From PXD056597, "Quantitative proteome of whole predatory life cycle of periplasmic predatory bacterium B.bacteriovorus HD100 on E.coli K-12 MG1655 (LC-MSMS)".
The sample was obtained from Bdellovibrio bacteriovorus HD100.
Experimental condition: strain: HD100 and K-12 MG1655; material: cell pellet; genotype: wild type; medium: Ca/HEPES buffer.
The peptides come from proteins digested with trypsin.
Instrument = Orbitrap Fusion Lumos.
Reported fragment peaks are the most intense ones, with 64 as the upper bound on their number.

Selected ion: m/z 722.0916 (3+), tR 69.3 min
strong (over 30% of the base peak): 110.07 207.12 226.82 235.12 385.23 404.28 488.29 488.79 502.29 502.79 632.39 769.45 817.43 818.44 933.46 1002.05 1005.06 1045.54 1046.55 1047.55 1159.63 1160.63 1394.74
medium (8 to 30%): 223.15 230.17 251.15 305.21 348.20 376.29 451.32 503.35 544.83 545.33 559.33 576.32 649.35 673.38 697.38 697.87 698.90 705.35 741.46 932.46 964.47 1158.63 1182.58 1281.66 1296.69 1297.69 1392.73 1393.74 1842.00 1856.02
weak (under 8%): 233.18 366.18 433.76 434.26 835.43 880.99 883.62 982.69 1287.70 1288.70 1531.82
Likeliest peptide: [TMTpro]-VGDQMEAFVK[TMTpro]K[TMTpro]
P(correct): 90%
Formula: C79[13C]21H165N17[15N]6O26S
Error: -0.6 ppm
Cleavages seen: 6 of 10
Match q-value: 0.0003
Species: Bdellovibrio bacteriovorus
Measured neutral mass: 2163.253 Da
Explained peaks: whole tag 305.21; a1 376.29; b1 404.28; y1 451.32; b5 835.43; y10++ 880.99; y2 883.62; b6 964.47; y3 982.69; b8 1182.58; b9 1281.66
Probably co-isolated: [TMTpro]-VVEHPHILDIAQQAMR, charge 3, m/z 721.07; its peaks: b2 503.35; b3 632.39; b4 769.45; y7 817.43; y8 932.46; y9 1045.54; y10 1158.63